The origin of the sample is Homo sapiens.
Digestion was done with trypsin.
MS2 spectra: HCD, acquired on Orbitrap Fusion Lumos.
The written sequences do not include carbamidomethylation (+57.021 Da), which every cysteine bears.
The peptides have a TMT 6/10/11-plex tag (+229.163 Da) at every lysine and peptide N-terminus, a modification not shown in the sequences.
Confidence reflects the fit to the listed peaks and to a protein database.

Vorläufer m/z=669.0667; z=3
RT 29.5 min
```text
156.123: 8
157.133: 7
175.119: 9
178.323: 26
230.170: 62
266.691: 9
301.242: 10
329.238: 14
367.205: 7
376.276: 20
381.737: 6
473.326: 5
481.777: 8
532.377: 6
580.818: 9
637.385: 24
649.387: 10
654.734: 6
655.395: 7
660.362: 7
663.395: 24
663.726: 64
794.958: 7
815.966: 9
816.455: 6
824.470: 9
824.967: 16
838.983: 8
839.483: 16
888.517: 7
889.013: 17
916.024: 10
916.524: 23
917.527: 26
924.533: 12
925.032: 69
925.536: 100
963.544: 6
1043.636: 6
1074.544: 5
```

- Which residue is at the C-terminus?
  Lysine (K)

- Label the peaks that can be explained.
  230.170 cleaved tag; 266.691 y2++; 301.242 a1; 329.238 b1; 376.276 y1; 381.737 y4++; 481.777 y6++; 532.377 y2; 663.395 prec-NH3+++; 838.983 y10++; 839.483 y10++ 13C

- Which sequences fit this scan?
    VVEKEAETERK	0.99

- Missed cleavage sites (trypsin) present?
  No cut occurred after K4 and R10, so the count is 2.

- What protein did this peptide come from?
  Erlin-1 (ERLIN1, O75477), residues 204 to 214 (not unique: other genes encoding it, 1).